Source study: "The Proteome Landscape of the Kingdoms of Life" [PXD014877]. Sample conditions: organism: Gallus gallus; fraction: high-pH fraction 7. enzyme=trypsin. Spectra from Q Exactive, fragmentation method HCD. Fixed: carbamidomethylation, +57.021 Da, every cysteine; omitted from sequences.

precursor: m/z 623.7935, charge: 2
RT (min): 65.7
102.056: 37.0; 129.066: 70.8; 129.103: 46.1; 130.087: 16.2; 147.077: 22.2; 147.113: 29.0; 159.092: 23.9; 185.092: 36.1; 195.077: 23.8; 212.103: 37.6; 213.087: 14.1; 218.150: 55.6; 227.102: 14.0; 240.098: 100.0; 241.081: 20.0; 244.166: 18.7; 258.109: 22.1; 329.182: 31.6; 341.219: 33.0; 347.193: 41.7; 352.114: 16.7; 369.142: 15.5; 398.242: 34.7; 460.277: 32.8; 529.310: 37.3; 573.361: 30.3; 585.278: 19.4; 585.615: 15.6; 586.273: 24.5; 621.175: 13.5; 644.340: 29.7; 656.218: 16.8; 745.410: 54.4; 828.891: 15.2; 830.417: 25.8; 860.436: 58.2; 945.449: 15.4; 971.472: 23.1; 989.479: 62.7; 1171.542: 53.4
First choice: EQEDGDLLEAK [confident]
Mods: none
Chemical formula: C51H83N13O23
Explained intensity: 54%
Backbone bonds with an ion: 8 of 10
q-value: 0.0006
Protein match: 18S rRNA (pseudouridine(1248)-N1)-methyltransferase (EMG1, F1N832)
Residues: 12-22
Neutral mass: 1245.572 Da
Marked peaks: 102.056 is a1, 129.103 is y1-H2O, 130.087 is y1-NH3, 147.113 is y1, 218.150 is y2, 240.098 is b2-H2O, 241.081 is b2-NH3, 258.109 is b2, 329.182 is y3-H2O, 347.193 is y3, 369.142 is b3-H2O, 460.277 is y4, 573.361 is y5, 656.218 is b6-H2O, 745.410 is y7, 860.436 is y8, 971.472 is y9-H2O, 989.479 is y9